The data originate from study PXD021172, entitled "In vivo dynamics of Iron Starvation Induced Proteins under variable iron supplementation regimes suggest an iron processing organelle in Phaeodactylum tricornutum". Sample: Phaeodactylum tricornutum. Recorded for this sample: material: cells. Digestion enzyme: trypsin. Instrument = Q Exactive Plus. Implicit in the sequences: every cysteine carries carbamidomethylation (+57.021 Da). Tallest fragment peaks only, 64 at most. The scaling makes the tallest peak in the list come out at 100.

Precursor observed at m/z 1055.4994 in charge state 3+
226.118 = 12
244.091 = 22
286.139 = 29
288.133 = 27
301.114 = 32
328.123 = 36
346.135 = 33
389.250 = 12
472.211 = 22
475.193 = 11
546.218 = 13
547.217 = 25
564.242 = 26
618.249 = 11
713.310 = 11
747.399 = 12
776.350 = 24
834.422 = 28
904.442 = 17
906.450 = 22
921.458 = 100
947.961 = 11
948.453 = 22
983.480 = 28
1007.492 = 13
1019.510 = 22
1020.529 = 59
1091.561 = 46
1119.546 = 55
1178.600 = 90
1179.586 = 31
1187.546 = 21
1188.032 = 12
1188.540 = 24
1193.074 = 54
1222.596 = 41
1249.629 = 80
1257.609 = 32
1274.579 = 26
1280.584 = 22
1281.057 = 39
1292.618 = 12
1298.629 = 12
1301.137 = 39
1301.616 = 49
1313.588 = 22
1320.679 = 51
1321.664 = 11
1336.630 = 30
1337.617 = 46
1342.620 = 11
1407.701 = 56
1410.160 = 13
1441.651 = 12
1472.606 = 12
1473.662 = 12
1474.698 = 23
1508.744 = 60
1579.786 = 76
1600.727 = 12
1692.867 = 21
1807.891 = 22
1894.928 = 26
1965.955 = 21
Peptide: NSGSFASEFSNAASDIATSAASAVSSTQENKK
Confidence in the match: 90%
Chemical formula: C130H206N38O54; Monoisotopic mass: 3163.4542 Da; Explained intensity: 63%; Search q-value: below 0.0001; Taxon: Phaeodactylum tricornutum; Observed mass: 3163.476 Da; Residues whose order the peaks leave open: N1-S4, S10-A12, T27-E29, N30-K32
Ion assignments: internal EN 244.091; b4-H2O 328.123; b4 346.135; y3 389.250; b5-H2O 475.193; b6-NH3 547.217; b6 564.242; y6 747.399; y7 834.422; y18++ 904.442; y8 921.458; y19++ 947.961; y20++ 983.480; y9 1020.529; y10 1091.561; y23++ 1119.546; y11 1178.600; y24++ 1193.074; y12 1249.629; y25++ 1257.609; y26-NH3++ 1292.618; y13 1320.679; y27++ 1336.630; y14 1407.701; y28++ 1410.160; b15 1472.606; y30-NH3++ 1473.662; y15 1508.744; y16 1579.786; y17 1692.867; y18 1807.891; y19 1894.928; y20 1965.955